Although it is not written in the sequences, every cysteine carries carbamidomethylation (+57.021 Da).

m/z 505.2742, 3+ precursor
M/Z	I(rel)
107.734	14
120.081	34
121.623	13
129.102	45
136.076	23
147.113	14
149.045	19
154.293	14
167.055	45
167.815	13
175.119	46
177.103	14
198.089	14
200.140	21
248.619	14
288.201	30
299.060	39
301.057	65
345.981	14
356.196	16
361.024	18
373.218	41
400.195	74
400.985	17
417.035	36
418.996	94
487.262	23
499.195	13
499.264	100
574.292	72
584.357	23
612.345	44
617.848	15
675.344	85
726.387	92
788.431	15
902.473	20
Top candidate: RAGDVLNLTSNPTR
Est. probability: 0.99
Runners-up: none
Protein: UDP-glucose 4-epimerase (ASPBRDRAFT_190464, A0A1L9UZN8); Organism: Aspergillus brasiliensis; Neutral mass: 1512.801 Da; Residues whose order the peaks leave open: R1-D4, P12-T13
Matched peaks: y1 (175.12), y3 (373.22), y4 (487.26), y5 (574.29), y6 (675.34), y7 (788.43), y8 (902.47), b4 (400.20), b5 (499.26), b6 (612.35), b7 (726.39), y3-NH3 (356.20)

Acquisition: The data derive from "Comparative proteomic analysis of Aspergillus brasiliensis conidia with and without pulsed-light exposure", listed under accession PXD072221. The sample was obtained from Aspergillus brasiliensis CBS 101740. Digestion was done with trypsin. Analysis was carried out on Q Exactive HF.